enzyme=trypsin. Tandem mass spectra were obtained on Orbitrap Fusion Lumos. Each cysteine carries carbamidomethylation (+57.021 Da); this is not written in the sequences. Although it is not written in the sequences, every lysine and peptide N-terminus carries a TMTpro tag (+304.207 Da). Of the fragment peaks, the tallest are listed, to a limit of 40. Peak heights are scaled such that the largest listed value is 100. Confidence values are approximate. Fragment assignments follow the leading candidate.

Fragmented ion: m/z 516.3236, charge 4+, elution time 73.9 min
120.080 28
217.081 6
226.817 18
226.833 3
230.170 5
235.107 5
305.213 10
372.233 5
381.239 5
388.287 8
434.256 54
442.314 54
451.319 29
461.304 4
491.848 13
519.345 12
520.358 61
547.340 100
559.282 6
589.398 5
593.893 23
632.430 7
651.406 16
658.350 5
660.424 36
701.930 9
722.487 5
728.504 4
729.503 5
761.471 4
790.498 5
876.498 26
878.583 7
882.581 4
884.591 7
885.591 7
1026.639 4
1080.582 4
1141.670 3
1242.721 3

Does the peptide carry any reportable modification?
No, there is none to report.

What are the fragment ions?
{"120.080": "imm(F)", "217.081": "int. TD", "305.213": "whole tag", "434.256": "b1", "442.314": "y2^2", "451.319": "y1", "491.848": "y3^2", "519.345": "a2", "520.358": "y4^2", "547.340": "b2", "589.398": "int. GVK", "593.893": "y5^2", "632.430": "a3", "651.406": "y6^2", "660.424": "b3", "701.930": "y7^2", "761.471": "b4", "876.498": "b5", "1080.582": "b7"}

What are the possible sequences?
ELITDFGVKK
Est. probability: 99%
Next best: nothing close

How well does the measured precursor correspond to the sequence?
Theoretical m/z = 516.3237, thus error = -0.1 ppm.

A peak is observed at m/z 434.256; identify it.
m/z 434.256 is identified as b1, representing the first residue (E), charge 1+.

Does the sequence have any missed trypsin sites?
Missed cleavages: 1; C-terminal to K9.

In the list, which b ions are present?
b1, b2, b3, b4, b5 and b7.